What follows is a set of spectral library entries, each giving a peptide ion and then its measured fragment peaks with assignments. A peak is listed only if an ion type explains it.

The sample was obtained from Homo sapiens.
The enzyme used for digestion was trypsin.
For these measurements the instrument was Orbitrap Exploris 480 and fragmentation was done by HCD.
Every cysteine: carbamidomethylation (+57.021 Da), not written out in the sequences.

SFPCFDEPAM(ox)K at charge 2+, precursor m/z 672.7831
129.102  10 y1-H2O
130.086  3 y1-NH3
147.113  10 y1
207.113  36 a2
235.108  6 b2
398.241  4 y4-CH4SO
405.159  6 int FPC
462.238  10 y4
507.210  4 y8^2+
523.735  27 y9-CH4SO^2+
555.733  100 y9^2+
649.228  9 int PCFDE
789.375  5 y7-CH4SO
853.376  14 y7
949.407  4 y8-CH4SO
1013.406  11 y8
1046.463  7 y9-CH4SO
1110.458  23 y9
Confidence: 99%

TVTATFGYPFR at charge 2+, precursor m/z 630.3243
120.081  28 imm. F
173.128  95 a2
175.119  15 y1
201.123  53 b2
284.161  20 b3-H2O
302.170  13 b3
402.214  13 y3-NH3
419.240  19 y3
521.261  21 y9-H2O^2+
582.304  14 y4
639.326  47 y5
786.392  39 y6
887.441  42 y7
1059.526  100 y9
Confidence: 99%